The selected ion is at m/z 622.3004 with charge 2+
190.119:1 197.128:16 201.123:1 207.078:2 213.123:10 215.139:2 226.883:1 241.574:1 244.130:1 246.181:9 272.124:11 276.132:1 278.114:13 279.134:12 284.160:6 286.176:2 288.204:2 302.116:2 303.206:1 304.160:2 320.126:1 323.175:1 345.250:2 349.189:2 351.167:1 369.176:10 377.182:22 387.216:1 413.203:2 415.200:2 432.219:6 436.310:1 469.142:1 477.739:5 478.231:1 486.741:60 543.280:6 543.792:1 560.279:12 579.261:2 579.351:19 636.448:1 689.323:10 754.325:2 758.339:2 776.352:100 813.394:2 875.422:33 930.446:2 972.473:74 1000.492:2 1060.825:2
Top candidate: (+43.01)-DLPVSEQQER
Confidence in the match: very strong
Alternative assignments: none
Mass error: +1.8 ppm
Matched intensity: 74%
Bond coverage: 8 of 9
From protein: 26S proteasome non-ATPase regulatory subunit 13 (PSMD13, Q9UNM6)
Location: 187-196
Measured neutral mass: 1242.586 Da
Labelled peaks: 304.160 = y2; 432.219 = y3; 560.279 = y4; 689.323 = y5; 776.352 = y6; 875.422 = y7; 972.473 = y8; 486.741 = y8^2; 543.280 = y9^2; 272.124 = b2; 369.176 = b3; 758.339 = y6-18; 477.739 = y8-18^2; 478.231 = y8-17^2; 351.167 = b3-18; 244.130 = a2; 197.128 = internal PV; 284.160 = internal PVS; 413.203 = internal PVSE

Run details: organism=Homo sapiens. Sample details: run type: fraction series; material: cell lysate tryptic digest; method: 2D SCX-RP UHPLC-MS/MS, short gradients; fraction: SCX flow-through. Proteins were subjected to digestion with trypsin. MS2 fragmentation method: HCD.